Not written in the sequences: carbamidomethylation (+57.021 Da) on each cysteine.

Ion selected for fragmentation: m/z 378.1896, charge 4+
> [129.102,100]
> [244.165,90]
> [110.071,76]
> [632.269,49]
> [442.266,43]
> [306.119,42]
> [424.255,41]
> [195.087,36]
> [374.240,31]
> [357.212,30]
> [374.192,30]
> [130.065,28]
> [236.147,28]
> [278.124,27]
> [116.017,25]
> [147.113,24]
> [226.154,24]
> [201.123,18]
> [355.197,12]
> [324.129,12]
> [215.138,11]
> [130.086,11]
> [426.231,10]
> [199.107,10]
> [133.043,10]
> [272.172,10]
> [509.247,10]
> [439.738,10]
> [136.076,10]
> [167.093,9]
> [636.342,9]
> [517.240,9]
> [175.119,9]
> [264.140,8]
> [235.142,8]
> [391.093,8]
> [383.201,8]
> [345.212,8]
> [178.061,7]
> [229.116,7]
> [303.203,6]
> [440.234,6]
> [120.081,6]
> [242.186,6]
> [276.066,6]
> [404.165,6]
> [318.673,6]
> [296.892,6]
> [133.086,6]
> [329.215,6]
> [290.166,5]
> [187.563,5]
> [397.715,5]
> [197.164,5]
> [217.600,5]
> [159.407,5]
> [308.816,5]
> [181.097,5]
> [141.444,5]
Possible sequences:
#1 KIDCDLEGHPTPK (99%)
Modified residues: only the fixed ones | Chemical formula: C64H104N18O22S | Error: -0.0 ppm | Bonds covered: 11 of 12
Identified fragments:
> [129.102,100] [y1-H2O]
> [244.165,90] [y2]
> [110.071,76] [imm. H]
> [632.269,49] [b5]
> [442.266,43] [y4]
> [306.119,42] [EGH-H2O internal]
> [424.255,41] [y4-H2O]
> [195.087,36] [GH internal]
> [374.240,31] [?]
> [357.212,30] [b3]
> [374.192,30] [y7-H2O 2+]
> [130.065,28] [?]
> [236.147,28] [?]
> [278.124,27] [?]
> [116.017,25] [?]
> [147.113,24] [y1]
> [226.154,24] [y2-H2O]
> [201.123,18] [ID-CO internal]
> [355.197,12] [?]
> [324.129,12] [EGH internal]
> [215.138,11] [?]
> [130.086,11] [y1-NH3]
> [426.231,10] [?]
> [199.107,10] [PT internal]
> [133.043,10] [imm. C(cam)]
> [272.172,10] [?]
> [509.247,10] [?]
> [439.738,10] [y8 2+]
> [136.076,10] [?]
> [167.093,9] [GH-CO internal]
> [636.342,9] [y6]
> [517.240,9] [b4]
> [175.119,9] [?]
> [264.140,8] [?]
> [235.142,8] [?]
> [391.093,8] [DCD internal]
> [383.201,8] [y7 2+]
> [345.212,8] [y3]
> [178.061,7] [?]
> [229.116,7] [ID internal]
> [303.203,6] [?]
> [440.234,6] [y8 2+ iso1]
> [120.081,6] [?]
> [242.186,6] [b2]
> [276.066,6] [DC internal]
> [404.165,6] [?]
> [318.673,6] [y6 2+]
> [296.892,6] [?]
> [133.086,6] [?]
> [329.215,6] [a3]
> [290.166,5] [y5 2+]
> [187.563,5] [?]
> [397.715,5] [?]
> [197.164,5] [?]
> [217.600,5] [?]
> [159.407,5] [?]
> [308.816,5] [?]
> [181.097,5] [PT-H2O internal]
> [141.444,5] [?]

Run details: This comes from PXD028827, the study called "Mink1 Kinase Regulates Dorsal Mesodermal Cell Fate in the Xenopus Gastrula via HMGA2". Derived from Xenopus tropicalis. Sample conditions: material: whole embryo lysate, soluble fraction; genotype: wild type; treatment: uninjected control; time: stage 12. Spectra were acquired on LTQ Orbitrap Elite.